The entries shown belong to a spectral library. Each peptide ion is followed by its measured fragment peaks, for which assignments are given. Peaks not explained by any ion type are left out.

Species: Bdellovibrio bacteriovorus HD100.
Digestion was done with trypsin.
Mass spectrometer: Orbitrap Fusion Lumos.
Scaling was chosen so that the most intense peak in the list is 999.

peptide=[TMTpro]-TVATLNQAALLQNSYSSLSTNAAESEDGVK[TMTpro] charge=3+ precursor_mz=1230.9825
243.108 124 NQ internal
356.192 77 LNQ internal
385.180 83 NQAA internal
406.262 103 b1
443.226 67 LQNS internal
451.319 999 y1
505.329 183 b2
576.366 234 b3
607.408 592 y3
659.403 138 b4-H2O
677.416 360 b4
722.434 331 y4
772.489 139 b5-H2O
790.498 454 b5
851.474 151 y5
904.541 375 b6
938.509 495 y6
1032.599 457 b7
1049.538 108 y7-H2O
1067.553 316 y7
1086.610 84 b8-NH3
1103.635 594 b8
1138.590 400 y8
1157.655 68 b9-NH3
1174.673 793 b9
1209.626 202 y9
1270.731 85 b10-NH3
1287.758 600 b10
1306.647 67 y10-NH3
1323.673 132 y10
1400.843 256 b11
1424.713 63 y11
1425.726 83 y11 isotope
1493.742 79 y12-H2O
1511.743 276 y12
1528.908 112 b12
1624.825 73 y13
1798.884 76 y15
Estimated confidence: 0.99

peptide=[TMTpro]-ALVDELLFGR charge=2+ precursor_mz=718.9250
215.113 76 y2-NH3
232.139 36 y2
245.075 57 DE internal
305.214 104 intact tag
344.145 32 VDE internal
348.257 57 a1
356.217 37 ELL internal
358.158 36 DEL internal
362.180 140 y3-NH3
376.250 323 b1
379.207 83 y3
457.227 36 LVDE internal
471.244 52 DELL internal
475.264 59 y4-NH3
489.335 163 b2
492.288 61 y4
588.400 174 b3
605.374 370 y5
703.429 400 b4
734.416 999 y6
832.474 469 b5
849.440 136 y7
945.555 384 b6
948.508 94 y8
1058.641 153 b7
1061.593 209 y9
Estimated confidence: 0.99